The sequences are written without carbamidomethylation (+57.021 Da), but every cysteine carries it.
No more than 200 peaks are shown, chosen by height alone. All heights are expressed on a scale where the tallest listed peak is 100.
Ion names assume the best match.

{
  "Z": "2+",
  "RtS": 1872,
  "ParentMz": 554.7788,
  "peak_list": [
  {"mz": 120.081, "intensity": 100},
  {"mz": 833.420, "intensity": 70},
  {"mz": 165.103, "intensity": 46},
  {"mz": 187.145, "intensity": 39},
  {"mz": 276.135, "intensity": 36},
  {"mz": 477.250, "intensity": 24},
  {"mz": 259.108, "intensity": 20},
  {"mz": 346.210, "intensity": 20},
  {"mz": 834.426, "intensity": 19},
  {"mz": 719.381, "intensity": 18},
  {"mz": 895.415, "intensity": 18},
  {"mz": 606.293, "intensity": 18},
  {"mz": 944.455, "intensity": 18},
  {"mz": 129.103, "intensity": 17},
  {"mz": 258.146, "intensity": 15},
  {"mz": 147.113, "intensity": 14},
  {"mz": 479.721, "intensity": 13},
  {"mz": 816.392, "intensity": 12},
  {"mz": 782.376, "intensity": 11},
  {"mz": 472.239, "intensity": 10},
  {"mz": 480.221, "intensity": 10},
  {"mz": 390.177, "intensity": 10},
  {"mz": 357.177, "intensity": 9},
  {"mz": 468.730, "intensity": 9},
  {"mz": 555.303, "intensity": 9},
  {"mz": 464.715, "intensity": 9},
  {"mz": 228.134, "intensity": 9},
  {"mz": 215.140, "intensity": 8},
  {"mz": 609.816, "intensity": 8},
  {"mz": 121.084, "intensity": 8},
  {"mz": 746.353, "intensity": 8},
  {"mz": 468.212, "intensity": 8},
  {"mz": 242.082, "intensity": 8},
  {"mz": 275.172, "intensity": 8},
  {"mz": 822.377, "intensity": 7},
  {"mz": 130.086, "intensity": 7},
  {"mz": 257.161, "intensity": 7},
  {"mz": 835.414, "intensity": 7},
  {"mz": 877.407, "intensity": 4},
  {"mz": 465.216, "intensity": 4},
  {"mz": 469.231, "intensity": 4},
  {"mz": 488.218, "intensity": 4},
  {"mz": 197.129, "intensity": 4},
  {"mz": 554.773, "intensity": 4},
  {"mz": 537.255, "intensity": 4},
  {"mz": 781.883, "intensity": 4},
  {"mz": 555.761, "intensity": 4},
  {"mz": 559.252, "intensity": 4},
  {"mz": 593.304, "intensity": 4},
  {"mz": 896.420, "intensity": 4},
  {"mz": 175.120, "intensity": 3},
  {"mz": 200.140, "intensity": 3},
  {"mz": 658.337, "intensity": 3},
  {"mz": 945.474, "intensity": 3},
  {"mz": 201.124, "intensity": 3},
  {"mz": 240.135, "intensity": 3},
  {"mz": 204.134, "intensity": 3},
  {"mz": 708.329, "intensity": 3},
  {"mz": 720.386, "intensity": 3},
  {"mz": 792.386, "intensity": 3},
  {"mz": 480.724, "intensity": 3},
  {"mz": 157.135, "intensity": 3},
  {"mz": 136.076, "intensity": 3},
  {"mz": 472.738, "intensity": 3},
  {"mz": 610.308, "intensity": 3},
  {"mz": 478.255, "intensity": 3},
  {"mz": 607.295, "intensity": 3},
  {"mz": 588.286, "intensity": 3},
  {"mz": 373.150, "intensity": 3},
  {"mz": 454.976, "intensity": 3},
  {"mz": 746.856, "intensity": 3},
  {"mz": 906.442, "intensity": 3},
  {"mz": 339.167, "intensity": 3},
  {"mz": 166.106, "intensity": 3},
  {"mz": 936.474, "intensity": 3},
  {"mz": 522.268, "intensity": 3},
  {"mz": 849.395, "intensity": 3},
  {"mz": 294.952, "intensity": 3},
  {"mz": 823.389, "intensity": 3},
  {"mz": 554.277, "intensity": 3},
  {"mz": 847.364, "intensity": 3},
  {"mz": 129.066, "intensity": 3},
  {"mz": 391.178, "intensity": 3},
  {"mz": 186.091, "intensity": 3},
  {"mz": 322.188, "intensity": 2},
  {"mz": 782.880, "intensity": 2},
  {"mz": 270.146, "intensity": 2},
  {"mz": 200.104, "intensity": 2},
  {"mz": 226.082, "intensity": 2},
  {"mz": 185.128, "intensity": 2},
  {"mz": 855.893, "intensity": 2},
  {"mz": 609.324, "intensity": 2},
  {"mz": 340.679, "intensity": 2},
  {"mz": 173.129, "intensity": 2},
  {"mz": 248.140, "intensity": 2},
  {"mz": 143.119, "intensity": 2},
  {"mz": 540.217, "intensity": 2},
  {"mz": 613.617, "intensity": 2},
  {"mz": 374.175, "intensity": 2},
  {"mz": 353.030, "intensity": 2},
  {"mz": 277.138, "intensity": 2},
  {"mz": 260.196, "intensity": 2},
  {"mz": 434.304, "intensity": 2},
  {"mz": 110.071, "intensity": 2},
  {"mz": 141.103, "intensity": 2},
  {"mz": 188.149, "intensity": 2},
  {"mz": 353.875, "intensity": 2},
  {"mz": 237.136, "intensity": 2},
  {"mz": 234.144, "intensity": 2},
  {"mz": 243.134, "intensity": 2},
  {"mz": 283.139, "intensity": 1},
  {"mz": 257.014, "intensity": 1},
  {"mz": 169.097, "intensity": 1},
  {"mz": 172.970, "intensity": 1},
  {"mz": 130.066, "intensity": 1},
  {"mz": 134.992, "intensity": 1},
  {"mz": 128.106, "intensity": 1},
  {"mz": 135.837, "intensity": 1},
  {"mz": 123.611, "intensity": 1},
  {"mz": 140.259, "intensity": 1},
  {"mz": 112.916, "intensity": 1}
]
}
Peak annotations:
ion	m/z
immonium F	120.081
immonium F isotope	121.084
y1-H2O	129.103
y1-NH3	130.086
y1	147.113
int(AQ)	200.104
int(NL-CO)	200.140
int(LE-CO)	215.140
int(NL)	228.134
int(LE)	243.134
a2	248.140
y2-H2O	257.161
y2-NH3	258.146
b2-NH3	259.108
y2	275.172
b2	276.135
b2 isotope	277.138
int(NLE-H2O)	339.167
y3	346.210
int(NLE)	357.177
b3-NH3	373.150
int(LEM)	374.175
b3	390.177
b3 isotope	391.178
y8-H2O++	472.239
y8-H2O++ isotope	472.738
y4	477.250
y4 isotope	478.255
int(NLEM)	488.218
y5-H2O	588.286
y5	606.293
y5 isotope	607.295
y6	719.381
y6 isotope	720.386
y7-NH3	816.392
y7	833.420
y7 isotope	834.426
y8-NH3	944.455
Suggested sequence: FQNLEMAQK
Confidence: confident, 99%
Modifications: none
Elemental formula: C48H77N13O15S
Precursor error: +4.3 ppm
Explained intensity: 58%
Bonds covered: 7 of 8
Protein match: Serpin A12 (SERPINA12, Q8IW75)
Position in protein: 167-175
Organism: Homo sapiens

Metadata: The sample was prepared from Homo sapiens. Frag. method: HCD.